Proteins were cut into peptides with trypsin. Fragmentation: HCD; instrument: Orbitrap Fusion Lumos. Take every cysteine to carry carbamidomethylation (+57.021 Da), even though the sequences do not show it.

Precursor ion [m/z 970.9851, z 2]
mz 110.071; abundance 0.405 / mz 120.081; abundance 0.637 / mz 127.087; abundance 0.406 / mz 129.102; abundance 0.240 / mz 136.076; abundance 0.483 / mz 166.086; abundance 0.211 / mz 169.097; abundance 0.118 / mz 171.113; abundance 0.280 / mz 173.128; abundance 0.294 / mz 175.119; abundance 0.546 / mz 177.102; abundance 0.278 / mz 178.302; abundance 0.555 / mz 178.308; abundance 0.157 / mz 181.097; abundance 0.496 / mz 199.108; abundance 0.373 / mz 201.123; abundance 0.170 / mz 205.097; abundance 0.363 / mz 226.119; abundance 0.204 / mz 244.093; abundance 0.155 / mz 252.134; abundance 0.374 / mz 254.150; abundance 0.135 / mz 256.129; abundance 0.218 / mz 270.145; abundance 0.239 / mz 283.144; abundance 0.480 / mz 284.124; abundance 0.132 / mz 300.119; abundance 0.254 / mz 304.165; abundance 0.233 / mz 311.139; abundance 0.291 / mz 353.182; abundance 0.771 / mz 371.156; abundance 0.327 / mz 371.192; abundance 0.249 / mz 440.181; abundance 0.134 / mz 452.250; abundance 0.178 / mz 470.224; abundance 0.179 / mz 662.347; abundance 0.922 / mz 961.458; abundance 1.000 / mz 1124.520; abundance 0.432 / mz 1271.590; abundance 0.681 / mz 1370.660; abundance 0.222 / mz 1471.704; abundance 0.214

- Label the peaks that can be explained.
  120.081,imm. F
136.076,imm. Y
171.113,int. AV
173.128,a2
175.119,y1
181.097,int. PT-H2O
199.108,int. PT
201.123,b2
252.134,int. PTA-H2O
270.145,int. PTA
283.144,int. FY-CO
300.119,int. PSD
304.165,y2
311.139,int. FY
371.156,int. PSDA
371.192,int. PTAT
452.250,b5-H2O
470.224,int. PSDAV
662.347,y6
961.458,y9
1124.520,y10
1271.590,y11
1370.660,y12
1471.704,y13

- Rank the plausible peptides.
  SIPTATVFYPSDAVSTER
Assignment confidence: near certain
Other contenders: none found

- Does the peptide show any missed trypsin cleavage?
  Count: 0.

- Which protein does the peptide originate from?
  transketolase (O3P69_006009, A0AAW0U555), residues 453 to 470.

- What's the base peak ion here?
  It is y9 at m/z 961.458: the last 9 residues (PSDAVSTER), charge 1+.